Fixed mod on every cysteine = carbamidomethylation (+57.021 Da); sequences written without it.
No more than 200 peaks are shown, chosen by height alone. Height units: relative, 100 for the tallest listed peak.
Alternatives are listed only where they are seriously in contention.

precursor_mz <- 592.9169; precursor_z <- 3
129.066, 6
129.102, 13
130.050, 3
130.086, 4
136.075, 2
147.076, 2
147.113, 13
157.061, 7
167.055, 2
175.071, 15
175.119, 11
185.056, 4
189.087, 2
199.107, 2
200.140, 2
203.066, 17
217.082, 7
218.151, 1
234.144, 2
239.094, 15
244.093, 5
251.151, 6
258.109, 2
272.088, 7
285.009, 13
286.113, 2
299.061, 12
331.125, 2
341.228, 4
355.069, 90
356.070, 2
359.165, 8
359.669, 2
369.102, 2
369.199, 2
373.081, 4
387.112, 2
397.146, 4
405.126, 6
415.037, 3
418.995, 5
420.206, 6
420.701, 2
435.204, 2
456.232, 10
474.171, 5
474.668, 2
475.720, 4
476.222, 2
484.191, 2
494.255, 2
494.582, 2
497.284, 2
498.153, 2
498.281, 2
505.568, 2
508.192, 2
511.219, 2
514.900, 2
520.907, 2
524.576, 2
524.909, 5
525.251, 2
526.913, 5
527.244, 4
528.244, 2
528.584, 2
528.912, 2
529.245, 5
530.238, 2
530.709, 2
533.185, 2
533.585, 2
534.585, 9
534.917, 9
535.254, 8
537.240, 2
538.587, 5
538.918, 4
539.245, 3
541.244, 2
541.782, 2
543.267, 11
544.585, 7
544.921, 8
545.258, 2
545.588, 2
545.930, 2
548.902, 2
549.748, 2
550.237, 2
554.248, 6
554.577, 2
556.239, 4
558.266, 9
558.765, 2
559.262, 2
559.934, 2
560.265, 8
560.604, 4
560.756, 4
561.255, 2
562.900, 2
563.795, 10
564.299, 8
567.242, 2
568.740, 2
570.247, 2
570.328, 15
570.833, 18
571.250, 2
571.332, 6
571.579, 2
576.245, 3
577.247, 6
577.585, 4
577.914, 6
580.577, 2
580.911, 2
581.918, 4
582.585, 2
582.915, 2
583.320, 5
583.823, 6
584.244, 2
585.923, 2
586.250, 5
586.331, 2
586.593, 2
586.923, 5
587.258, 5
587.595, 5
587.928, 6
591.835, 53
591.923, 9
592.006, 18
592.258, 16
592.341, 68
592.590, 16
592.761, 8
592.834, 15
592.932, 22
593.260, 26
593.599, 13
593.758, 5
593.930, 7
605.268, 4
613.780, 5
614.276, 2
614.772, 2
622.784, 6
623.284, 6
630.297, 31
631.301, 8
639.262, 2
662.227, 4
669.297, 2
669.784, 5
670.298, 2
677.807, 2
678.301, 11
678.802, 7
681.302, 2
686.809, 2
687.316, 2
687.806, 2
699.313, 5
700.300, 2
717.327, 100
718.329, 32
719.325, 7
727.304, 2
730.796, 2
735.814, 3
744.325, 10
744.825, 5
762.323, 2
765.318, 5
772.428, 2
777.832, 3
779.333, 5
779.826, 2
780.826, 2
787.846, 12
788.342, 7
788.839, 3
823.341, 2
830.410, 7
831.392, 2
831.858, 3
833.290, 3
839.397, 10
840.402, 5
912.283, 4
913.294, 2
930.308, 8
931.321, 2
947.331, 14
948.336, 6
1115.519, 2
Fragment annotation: 175.12 -> y1, 369.20 -> y3, 456.23 -> y4, 543.27 -> y5, 630.30 -> y6, 717.33 -> y7, 359.17 -> y7++, 830.41 -> y8, 1115.52 -> y11, 558.27 -> y11++, 622.78 -> y12++, 686.81 -> y13++, 744.33 -> y14++, 787.85 -> y15++, 554.58 -> y16+++, 203.07 -> b2, 405.13 -> b4, 533.19 -> b5, 662.23 -> b6, 833.29 -> b8, 947.33 -> b9, 525.25 -> y5-H2O, 699.31 -> y7-H2O, 700.30 -> y7-NH3, 549.75 -> y11-NH3++, 613.78 -> y12-H2O++, 677.81 -> y13-H2O++, 678.30 -> y13-NH3++, 735.81 -> y14-NH3++, 779.33 -> y15-NH3++, 185.06 -> b2-H2O, 272.09 -> b3-H2O, 387.11 -> b4-H2O, 930.31 -> b9-NH3, 175.07 -> a2, 244.09 -> internal-DQ, 258.11 -> internal-QE, 286.11 -> internal-GNN, 331.13 -> internal-SDQ, 359.67 -> y7++ M+1, 558.77 -> y11++ M+1, 559.26 -> y11++ M+2, 614.28 -> y12-H2O++ M+1, 614.77 -> y12-H2O++ M+2, 623.28 -> y12++ M+1, 631.30 -> y6 M+1, 678.80 -> y13-NH3++ M+1, 687.32 -> y13++ M+1, 718.33 -> y7 M+1, 744.83 -> y14++ M+1, 788.34 -> y15++ M+1, 788.84 -> y15++ M+2, 948.34 -> b9 M+1
Candidate sequences: {"N[Deamidated]SSDQEGNNISSSSGHR": "near certain, 99%"}
Mods: deamidation on N1; Elemental formula: C66H105N25O33; Intensity explained: 33%; Protein's organism: Homo sapiens; Precursor neutral mass: 1775.729 Da; Stretches of unproven order: G7-N8, G15-H16

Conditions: organism=Homo sapiens. Experimental condition: strain: U2OS; treatment: hydroxyurea; time: 24 h; extract: His10-SUMO-2 conjugate purification (denaturing). Proteolysis: trypsin. How were the ions fragmented? By HCD.